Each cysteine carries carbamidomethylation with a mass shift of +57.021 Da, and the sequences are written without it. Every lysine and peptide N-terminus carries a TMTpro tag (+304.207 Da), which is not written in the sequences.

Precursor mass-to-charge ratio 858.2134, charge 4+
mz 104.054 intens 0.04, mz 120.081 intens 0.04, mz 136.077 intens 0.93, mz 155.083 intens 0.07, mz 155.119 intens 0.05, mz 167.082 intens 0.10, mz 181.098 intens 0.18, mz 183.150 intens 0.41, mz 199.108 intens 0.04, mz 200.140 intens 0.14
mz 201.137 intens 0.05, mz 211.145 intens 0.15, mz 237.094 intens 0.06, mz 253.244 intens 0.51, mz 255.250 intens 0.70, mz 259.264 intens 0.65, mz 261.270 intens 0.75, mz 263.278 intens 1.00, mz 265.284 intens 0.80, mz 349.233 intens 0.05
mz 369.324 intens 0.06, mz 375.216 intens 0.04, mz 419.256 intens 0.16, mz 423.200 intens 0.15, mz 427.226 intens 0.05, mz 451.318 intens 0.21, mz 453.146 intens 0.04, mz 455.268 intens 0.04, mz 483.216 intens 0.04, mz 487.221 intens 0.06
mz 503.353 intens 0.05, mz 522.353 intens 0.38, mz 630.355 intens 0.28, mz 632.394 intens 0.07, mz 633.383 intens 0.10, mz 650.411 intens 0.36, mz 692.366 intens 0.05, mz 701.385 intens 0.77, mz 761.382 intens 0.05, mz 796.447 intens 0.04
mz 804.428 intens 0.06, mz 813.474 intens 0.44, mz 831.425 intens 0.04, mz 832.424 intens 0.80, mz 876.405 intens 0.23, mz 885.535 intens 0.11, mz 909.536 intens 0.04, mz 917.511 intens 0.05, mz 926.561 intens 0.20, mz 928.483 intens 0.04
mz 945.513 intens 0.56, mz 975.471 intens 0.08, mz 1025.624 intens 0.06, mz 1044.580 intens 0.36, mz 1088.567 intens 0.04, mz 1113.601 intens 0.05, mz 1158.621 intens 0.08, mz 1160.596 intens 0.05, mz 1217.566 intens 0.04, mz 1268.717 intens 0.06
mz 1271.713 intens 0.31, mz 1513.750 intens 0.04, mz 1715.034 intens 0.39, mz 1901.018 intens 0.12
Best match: NPNAMLVNLEEPLASTYQDVLYQAK [very high, 99%]
Chemical formula: C141[13C]14H247N33[15N]4O47S; Theoretical neutral mass: 3428.8147 Da; Precursor error: +2.9 ppm; Share of listed intensity explained: 50%; Cleavages seen: 16 of 24; Neutral mass: 3428.824 Da; Residues whose order the peaks leave open: P2-N3, P12-Y17, Q18-D19
Assignments:
mz 104.054 intens 0.04 = immonium M, mz 120.081 intens 0.04 = none, mz 136.077 intens 0.93 = immonium Y, mz 155.083 intens 0.07 = none, mz 155.119 intens 0.05 = none, mz 167.082 intens 0.10 = none, mz 181.098 intens 0.18 = none, mz 183.150 intens 0.41 = int. PL-CO, mz 199.108 intens 0.04 = none, mz 200.140 intens 0.14 = none
mz 201.137 intens 0.05 = none, mz 211.145 intens 0.15 = int. PL, mz 237.094 intens 0.06 = none, mz 253.244 intens 0.51 = none, mz 255.250 intens 0.70 = none, mz 259.264 intens 0.65 = none, mz 261.270 intens 0.75 = none, mz 263.278 intens 1.00 = none, mz 265.284 intens 0.80 = none, mz 349.233 intens 0.05 = none
mz 369.324 intens 0.06 = none, mz 375.216 intens 0.04 = none, mz 419.256 intens 0.16 = b1, mz 423.200 intens 0.15 = none, mz 427.226 intens 0.05 = none, mz 451.318 intens 0.21 = y1, mz 453.146 intens 0.04 = none, mz 455.268 intens 0.04 = y5-NH3++, mz 483.216 intens 0.04 = none, mz 487.221 intens 0.06 = none
mz 503.353 intens 0.05 = none, mz 522.353 intens 0.38 = y2, mz 630.355 intens 0.28 = b3, mz 632.394 intens 0.07 = none, mz 633.383 intens 0.10 = y3-NH3, mz 650.411 intens 0.36 = y3, mz 692.366 intens 0.05 = none, mz 701.385 intens 0.77 = b4, mz 761.382 intens 0.05 = none, mz 796.447 intens 0.04 = y4-NH3
mz 804.428 intens 0.06 = a5, mz 813.474 intens 0.44 = y4, mz 831.425 intens 0.04 = none, mz 832.424 intens 0.80 = b5, mz 876.405 intens 0.23 = none, mz 885.535 intens 0.11 = none, mz 909.536 intens 0.04 = y5-NH3, mz 917.511 intens 0.05 = a6, mz 926.561 intens 0.20 = y5, mz 928.483 intens 0.04 = b6-NH3
mz 945.513 intens 0.56 = b6, mz 975.471 intens 0.08 = none, mz 1025.624 intens 0.06 = y6, mz 1044.580 intens 0.36 = b7, mz 1088.567 intens 0.04 = none, mz 1113.601 intens 0.05 = none, mz 1158.621 intens 0.08 = b8, mz 1160.596 intens 0.05 = none, mz 1217.566 intens 0.04 = none, mz 1268.717 intens 0.06 = y8
mz 1271.713 intens 0.31 = b9, mz 1513.750 intens 0.04 = none, mz 1715.034 intens 0.39 = none, mz 1901.018 intens 0.12 = y14

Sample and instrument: Origin (species): Cricetulus griseus. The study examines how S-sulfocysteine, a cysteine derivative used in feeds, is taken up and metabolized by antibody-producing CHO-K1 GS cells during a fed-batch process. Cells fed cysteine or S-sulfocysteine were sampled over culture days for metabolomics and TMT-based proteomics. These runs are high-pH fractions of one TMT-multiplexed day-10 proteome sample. Recorded for this sample: run type: fraction series; strain: CHO-K1 GS; material: cells; extract: tryptic peptides, high pH reversed-phase fraction; fraction: fraction 3. The peptides come from proteins digested with trypsin. Instrument | timsTOF Pro.